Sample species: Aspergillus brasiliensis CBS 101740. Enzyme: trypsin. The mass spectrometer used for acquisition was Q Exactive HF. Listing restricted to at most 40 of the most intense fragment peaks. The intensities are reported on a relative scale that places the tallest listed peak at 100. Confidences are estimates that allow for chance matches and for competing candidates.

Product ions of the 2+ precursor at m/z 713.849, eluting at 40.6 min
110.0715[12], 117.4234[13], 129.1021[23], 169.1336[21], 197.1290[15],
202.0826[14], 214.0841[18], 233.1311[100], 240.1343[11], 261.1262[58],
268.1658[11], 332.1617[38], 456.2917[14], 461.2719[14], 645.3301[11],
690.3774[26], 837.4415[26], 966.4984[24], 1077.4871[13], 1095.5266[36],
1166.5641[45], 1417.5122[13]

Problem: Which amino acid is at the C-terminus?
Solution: Lysine, symbol K.

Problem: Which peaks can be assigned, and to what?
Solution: 461.2719: y(4); 690.3774: y(7); 837.4415: y(8); 966.4984: y(9); 1095.5266: y(10); 1166.5641: y(11); 261.1262: b(2); 332.1617: b(3); 129.1021: y(1)-H2O; 197.1290: b(2)-CH4SO; 268.1658: b(3)-CH4SO; 233.1311: a(2); 202.0826: SN internal

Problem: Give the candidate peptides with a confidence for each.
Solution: M(+15.99)LAEEFGTASNIK 99%

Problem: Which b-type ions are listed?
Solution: b2 and b3.

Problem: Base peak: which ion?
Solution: m/z 233.1311 is labelled a(2), which refers to the first 2 residues (ML), charge 1+, minus CO.

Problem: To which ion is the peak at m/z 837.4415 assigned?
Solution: The identity of the m/z 837.4415 peak is y(8): the last 8 residues (FGTASNIK), charge 1+.

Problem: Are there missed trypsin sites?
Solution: None.